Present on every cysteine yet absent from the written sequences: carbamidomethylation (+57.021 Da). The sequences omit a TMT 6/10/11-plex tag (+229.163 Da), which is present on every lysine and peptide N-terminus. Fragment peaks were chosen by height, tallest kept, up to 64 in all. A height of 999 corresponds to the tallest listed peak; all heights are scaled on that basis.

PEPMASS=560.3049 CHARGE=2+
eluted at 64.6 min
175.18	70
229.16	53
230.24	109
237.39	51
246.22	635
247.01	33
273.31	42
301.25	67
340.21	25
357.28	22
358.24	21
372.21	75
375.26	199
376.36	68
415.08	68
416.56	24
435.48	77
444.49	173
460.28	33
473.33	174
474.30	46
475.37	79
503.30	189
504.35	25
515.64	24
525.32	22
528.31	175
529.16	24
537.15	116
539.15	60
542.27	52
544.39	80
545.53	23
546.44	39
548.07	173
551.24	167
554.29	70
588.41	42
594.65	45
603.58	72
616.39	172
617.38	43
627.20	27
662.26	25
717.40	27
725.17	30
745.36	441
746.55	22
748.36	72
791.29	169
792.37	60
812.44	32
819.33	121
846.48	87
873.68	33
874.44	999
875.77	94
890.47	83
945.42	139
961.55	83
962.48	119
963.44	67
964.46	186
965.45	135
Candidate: AAMLEEAR (prob. 0.99)
Modified residues: only the fixed ones | Chemical formula: C44[13C]4H83N12[15N]O15S | Theoretical neutral mass: 1118.5957 Da | Precursor mass error: -0.4 ppm | Explained intensity: 55% | From protein: Uncharacterized protein (PAPYR_5148, A0ABQ8UIM6) | Protein's organism: Paratrimastix pyriformis | Observed mass: 1118.595 Da | Stretches of unproven order: none
Peaks accounted for: y1 (175.18); y2 (246.22); y3 (375.26); y6 (748.36); y7 (819.33); b1 (301.25); b2 (372.21); b3 (503.30); b4 (616.39); b5 (745.36); b6 (874.44); b7 (945.42); y2-NH3 (229.16); y3-H2O (357.28); a1 (273.31); a3 (475.37); a4 (588.41); a6 (846.48); precursor-H2O^2+ (551.24); y3 13C (376.36); b5 13C (746.55)

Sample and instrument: Sample from Paratrimastix pyriformis. The sample: material: cells; tmt channels: differential centrifugation subcellular fractions (LOPIT). Enzyme used for proteolysis: trypsin. Instrument: Orbitrap Fusion (fragmentation by CID). The fragment scans are low resolution (about ±0.5 m/z).